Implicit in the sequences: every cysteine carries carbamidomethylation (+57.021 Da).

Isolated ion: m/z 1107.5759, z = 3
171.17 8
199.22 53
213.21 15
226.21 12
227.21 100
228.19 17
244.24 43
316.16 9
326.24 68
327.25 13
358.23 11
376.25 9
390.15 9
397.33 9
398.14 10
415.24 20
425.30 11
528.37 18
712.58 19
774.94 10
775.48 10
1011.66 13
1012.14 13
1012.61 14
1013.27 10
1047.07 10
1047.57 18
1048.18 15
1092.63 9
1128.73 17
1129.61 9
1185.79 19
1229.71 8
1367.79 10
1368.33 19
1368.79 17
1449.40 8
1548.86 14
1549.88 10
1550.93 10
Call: LLVVYPWTQRFFEHFGDLSSADAILGNPK
Match probability: 0.90
PTMs: none
Elemental formula: C157H230N38O42
Calculated monoisotopic mass: 3319.7030 Da
Precursor error: +0.9 ppm
Intensity explained: 58%
Bonds covered: 10 of 28
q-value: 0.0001
Neutral mass: 3319.706 Da
Labelled peaks: 244.24 (y2), 358.23 (y3), 415.24 (y4), 528.37 (y5), 712.58 (y7), 1185.79 (y12), 227.21 (b2), 326.24 (b3), 425.30 (b4), 213.21 (b4^2), 1550.93 (b12), 226.21 (y2-18), 398.14 (y4-17), 199.22 (a2), 397.33 (a4 or y4-18)

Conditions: The peptides come from proteins digested with trypsin. Frag. method: HCD. Fragment tolerance: 0.5 m/z.